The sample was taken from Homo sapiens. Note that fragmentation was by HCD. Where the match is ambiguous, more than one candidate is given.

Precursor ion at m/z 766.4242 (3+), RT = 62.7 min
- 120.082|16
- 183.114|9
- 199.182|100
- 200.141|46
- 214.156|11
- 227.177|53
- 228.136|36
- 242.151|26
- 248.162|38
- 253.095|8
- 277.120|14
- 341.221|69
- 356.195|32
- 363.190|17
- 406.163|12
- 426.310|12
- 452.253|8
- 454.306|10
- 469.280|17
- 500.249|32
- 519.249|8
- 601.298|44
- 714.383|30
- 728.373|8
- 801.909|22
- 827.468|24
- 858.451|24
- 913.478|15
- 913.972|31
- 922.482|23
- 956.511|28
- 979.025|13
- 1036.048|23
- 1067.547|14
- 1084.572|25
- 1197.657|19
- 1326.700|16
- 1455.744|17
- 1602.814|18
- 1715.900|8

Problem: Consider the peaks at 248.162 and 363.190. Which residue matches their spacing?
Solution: The gap amounts to 115.028; the matching residue is aspartate (D) at residue mass 115.027.

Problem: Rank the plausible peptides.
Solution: LLNIQLFEELQELLTHDTK, 99%

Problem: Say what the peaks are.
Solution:
- 120.082: imm(F)
- 199.182: a2
- 200.141: internal LN-28
- 214.156: internal IQ-28
- 227.177: b2
- 228.136: internal LN
- 242.151: internal IQ
- 248.162: y2
- 253.095: internal HD
- 277.120: internal FE
- 341.221: b3
- 356.195: internal NIQ
- 363.190: y3
- 406.163: internal FEE
- 426.310: a4
- 454.306: b4
- 469.280: internal LNIQ
- 500.249: y4
- 519.249: internal LFEE
- 601.298: y5
- 714.383: y6
- 728.373: y12^2
- 801.909: y13^2
- 827.468: y7
- 858.451: y14^2
- 913.478: y15-18^2
- 913.972: y15-17^2
- 922.482: y15^2
- 956.511: y8
- 979.025: y16^2
- 1036.048: y17^2
- 1067.547: y9-17
- 1084.572: y9
- 1197.657: y10
- 1326.700: y11
- 1455.744: y12
- 1602.814: y13
- 1715.900: y14

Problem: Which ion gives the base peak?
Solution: m/z 199.182, ion a2, the first 2 residues (LL), charge 1+, minus CO.